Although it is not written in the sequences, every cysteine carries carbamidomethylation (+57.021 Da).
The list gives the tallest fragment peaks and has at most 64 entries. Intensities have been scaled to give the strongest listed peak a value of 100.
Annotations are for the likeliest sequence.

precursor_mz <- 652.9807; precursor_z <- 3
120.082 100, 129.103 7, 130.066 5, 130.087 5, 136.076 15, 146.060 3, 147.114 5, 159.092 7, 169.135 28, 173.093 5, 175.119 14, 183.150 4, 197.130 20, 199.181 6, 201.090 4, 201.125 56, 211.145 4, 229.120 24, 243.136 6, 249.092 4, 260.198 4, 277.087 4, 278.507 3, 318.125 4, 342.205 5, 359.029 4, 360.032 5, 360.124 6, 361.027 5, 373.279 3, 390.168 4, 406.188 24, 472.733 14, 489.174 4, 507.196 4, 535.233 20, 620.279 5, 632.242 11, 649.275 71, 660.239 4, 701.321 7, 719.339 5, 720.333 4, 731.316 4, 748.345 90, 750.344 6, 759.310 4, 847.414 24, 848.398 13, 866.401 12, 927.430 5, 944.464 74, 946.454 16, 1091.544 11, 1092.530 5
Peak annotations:
* 175.119 = y1 +R
* 406.188 = y3 +AC
* 535.233 = y4 +E
* 649.275 = y5 +N
* 748.345 = y6 +V
* 847.414 = y7 +V
* 944.464 = y8 +P
* 472.733 = y8++
* 1091.544 = y9 +F
* 229.120 = b2 +DI
* 342.205 = b3 +I
* 719.339 = b6 +EM[+15.9949]T
* 866.401 = b7 +F
* 318.125 = y2-NH3
* 632.242 = y5-NH3
* 731.316 = y6-NH3
* 927.430 = y8-NH3
* 701.321 = b6-H2O
* 848.398 = b7-H2O
* 201.125 = a2
* 169.135 = int. PV-CO
* 173.093 = int. EA-CO
* 197.130 = int. PV
* 201.090 = int. EA
* 243.136 = int. IE
* 249.092 = int. M[+15.9949]T
* 277.087 = int. EM[+15.9949]
* 120.082 = imm F
ID: DIIEM[+15.9949]TFFPVVNEACR
Posterior probability: 99%
Elemental formula: C86H133N21O27S2 | Theoretical neutral mass: 1955.9121 Da | Mass error: +4.2 ppm | Bonds covered: 11 of 15 | Measured neutral mass: 1955.920 Da

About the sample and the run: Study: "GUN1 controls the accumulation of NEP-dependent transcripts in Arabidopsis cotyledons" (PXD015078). Material from Arabidopsis thaliana was analysed. Recorded for this sample: strain: Col-0; genotype: wild type; material: seedlings (cotyledons); treatment: lincomycin; time: 6 days after sowing; extract: soluble protein fraction. Enzyme: trypsin. Which instrument? Q Exactive.